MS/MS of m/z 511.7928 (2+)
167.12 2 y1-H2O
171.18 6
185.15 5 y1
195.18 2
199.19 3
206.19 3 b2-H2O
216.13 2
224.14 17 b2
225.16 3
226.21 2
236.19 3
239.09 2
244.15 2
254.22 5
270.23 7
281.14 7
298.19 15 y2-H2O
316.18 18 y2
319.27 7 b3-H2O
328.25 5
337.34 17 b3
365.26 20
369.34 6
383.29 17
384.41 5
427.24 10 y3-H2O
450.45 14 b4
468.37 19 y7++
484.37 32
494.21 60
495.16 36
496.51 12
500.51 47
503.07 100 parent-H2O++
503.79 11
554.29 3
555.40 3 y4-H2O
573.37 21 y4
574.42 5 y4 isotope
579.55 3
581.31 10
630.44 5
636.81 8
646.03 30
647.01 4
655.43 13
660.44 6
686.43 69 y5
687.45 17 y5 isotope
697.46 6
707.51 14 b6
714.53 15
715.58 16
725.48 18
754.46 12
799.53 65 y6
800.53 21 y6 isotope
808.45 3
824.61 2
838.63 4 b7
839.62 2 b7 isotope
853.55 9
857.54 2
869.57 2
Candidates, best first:
1. SK[+8.0142]IIQEMR[+10.0083] (confident)
PTMs: a heavy SILAC label on K2 and a heavy SILAC label on R8
Calculated mass: 1021.5709 Da
Precursor error: +0.1 ppm
Bond coverage: 6 of 7
Observed mass: 1021.571 Da
Residues the ladder does not order: Q5-E6

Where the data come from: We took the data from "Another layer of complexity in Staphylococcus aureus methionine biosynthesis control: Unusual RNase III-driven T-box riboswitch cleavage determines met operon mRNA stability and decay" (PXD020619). This sample is of Staphylococcus aureus subsp. aureus str. Newman origin. Sample conditions: strain: Newman; material: cells; medium: chemically defined medium without methionine; treatment: methionine addition after methionine deprivation; dose: 10 mM methionine. Enzymatic digestion was performed using trypsin. Fragment tolerance: 0.5 m/z.